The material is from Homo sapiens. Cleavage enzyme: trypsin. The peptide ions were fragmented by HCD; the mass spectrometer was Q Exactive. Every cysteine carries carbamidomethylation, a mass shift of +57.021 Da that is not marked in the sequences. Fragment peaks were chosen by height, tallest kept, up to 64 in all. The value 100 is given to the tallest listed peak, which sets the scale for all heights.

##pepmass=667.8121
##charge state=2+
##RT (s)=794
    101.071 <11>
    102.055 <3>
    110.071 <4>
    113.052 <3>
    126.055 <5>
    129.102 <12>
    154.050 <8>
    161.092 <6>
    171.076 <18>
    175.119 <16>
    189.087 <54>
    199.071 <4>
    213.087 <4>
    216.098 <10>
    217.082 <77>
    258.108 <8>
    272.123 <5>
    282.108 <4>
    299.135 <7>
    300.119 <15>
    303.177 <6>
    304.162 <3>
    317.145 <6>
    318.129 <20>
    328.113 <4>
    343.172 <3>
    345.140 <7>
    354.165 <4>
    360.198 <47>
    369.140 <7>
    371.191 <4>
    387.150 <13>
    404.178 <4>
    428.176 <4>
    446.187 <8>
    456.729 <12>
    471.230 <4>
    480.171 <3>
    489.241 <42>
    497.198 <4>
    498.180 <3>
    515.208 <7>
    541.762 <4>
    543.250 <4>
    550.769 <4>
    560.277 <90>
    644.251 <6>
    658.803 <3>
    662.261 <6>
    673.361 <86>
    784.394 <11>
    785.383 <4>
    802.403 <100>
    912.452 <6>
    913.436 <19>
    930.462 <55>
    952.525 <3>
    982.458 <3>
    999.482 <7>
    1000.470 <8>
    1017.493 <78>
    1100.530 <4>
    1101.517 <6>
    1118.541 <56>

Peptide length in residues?
The peptide has 12 residues.

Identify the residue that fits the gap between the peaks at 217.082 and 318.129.
That is a gap of 101.047, so it matches threonine (T) (residue mass 101.048).

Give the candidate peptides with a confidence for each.
SETSQELAEGQR - high, 99%

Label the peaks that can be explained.
802.403 y7; 560.277 y5; 673.361 y6; 1017.493 y9; 217.082 b2; 1118.541 y10; 930.462 y8; 189.087 a2; 360.198 y3; 489.241 y4; 318.129 b3; 913.436 y8-NH3; 175.119 y1; 300.119 b3-H2O; 387.150 b4-H2O; 456.729 y8-H2O 2+; 101.071 immonium Q; 784.394 y7-H2O; 216.098 internal SQ; 258.108 internal QE; 446.187 internal ETSQ; 1000.470 y9-NH3; 345.140 internal SQE; 999.482 y9-H2O; 299.135 internal TSQ-H2O; 515.208 b5-H2O; 662.261 b6; 317.145 internal TSQ; 1101.517 y10-NH3; 912.452 y8-H2O; 303.177 y2; 644.251 b6-H2O; 550.769 y10-H2O 2+; 1100.530 y10-H2O; 471.230 y4-H2O; 543.250 y5-NH3; 199.071 b2-H2O; 785.383 y7-NH3; 371.191 internal QEL; 658.803 precursor-H2O 2+; 102.055 immonium E; 343.172 y3-NH3

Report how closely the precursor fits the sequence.
The calculated m/z is 667.8128, so the error is -1.0 ppm.